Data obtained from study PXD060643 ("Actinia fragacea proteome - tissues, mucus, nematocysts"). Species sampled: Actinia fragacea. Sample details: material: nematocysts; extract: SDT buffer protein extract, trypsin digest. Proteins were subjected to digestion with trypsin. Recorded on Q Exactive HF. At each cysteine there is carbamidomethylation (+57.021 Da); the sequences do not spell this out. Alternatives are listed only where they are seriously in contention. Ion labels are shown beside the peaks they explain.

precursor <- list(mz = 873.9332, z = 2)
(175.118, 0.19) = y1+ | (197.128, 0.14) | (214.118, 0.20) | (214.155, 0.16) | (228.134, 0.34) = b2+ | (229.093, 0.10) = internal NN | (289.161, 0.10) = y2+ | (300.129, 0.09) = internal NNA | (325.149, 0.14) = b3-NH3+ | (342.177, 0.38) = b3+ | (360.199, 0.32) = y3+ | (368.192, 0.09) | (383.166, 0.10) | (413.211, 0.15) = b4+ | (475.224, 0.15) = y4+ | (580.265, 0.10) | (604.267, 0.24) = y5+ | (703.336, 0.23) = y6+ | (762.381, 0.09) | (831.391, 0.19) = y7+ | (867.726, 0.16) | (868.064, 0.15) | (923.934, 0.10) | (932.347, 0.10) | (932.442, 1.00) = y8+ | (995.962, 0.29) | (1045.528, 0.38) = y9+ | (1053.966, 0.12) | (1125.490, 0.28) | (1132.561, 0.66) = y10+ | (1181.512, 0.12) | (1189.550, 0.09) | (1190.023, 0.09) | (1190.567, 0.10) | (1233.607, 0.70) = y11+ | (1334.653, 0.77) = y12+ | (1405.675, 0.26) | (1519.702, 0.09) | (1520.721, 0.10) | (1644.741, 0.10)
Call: INNATTSITQVEDANR [very strong, 99%]
Mods: none; Formula: C70H119N23O29; Mass error: -1.5 ppm; Explained intensity: 67%; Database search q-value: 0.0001; Order not fixed by the main ion series: I1-N2